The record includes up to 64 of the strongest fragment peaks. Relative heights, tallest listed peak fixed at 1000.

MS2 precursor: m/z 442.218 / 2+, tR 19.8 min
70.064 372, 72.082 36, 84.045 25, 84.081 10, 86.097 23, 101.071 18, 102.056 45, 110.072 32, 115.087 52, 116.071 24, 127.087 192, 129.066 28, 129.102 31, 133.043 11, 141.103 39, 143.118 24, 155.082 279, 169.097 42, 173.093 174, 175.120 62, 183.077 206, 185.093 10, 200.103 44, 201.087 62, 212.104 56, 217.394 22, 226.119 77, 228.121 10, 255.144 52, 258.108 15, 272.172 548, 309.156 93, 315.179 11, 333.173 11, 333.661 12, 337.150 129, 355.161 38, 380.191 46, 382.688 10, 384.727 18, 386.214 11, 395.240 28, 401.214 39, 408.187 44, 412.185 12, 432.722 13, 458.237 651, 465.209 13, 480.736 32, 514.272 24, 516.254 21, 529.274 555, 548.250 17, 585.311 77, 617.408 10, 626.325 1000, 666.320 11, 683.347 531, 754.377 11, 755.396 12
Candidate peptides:
1) EAGPAGEPR	secure, 99%
Backbone bonds with an ion: 7 of 8
Species: Homo sapiens
Precursor neutral mass: 882.421 Da
Ion assignments:
70.064 372 imm(P), 72.082 36 unknown, 84.045 25 imm(E-H2O), 84.081 10 unknown, 86.097 23 unknown, 101.071 18 internal AG-CO, 102.056 45 a1+, 110.072 32 unknown, 115.087 52 unknown, 116.071 24 unknown, 127.087 192 internal GP-CO, 129.066 28 internal AG, 129.102 31 unknown, 133.043 11 unknown, 141.103 39 internal PA-CO, 143.118 24 unknown, 155.082 279 internal GP, 169.097 42 internal PA, 173.093 174 a2+, 175.120 62 y1+, 183.077 206 b2-H2O+, 185.093 10 unknown, 200.103 44 unknown, 201.087 62 b2+, 212.104 56 unknown, 217.394 22 unknown, 226.119 77 internal AGP, 228.121 10 unknown, 255.144 52 y2-NH3+, 258.108 15 b3+, 272.172 548 y2+, 309.156 93 unknown, 315.179 11 unknown, 333.173 11 y7-H2O++, 333.661 12 y7-NH3++, 337.150 129 b4-H2O+, 355.161 38 b4+, 380.191 46 unknown, 382.688 10 unknown, 384.727 18 unknown, 386.214 11 unknown, 395.240 28 unknown, 401.214 39 y3+, 408.187 44 b5-H2O+, 412.185 12 unknown, 432.722 13 unknown, 458.237 651 y4+, 465.209 13 b6-H2O+, 480.736 32 unknown, 514.272 24 unknown, 516.254 21 unknown, 529.274 555 y5+, 548.250 17 unknown, 585.311 77 unknown, 617.408 10 unknown, 626.325 1000 y6+, 666.320 11 y7-NH3+, 683.347 531 y7+, 754.377 11 unknown, 755.396 12 unknown

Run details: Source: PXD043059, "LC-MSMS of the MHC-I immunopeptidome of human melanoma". The sample under study is from Homo sapiens. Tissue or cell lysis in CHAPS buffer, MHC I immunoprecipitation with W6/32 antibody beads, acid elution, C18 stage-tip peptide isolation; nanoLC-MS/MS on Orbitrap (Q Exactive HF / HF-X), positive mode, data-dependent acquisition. A protease was not used on the sample before the peptides were measured.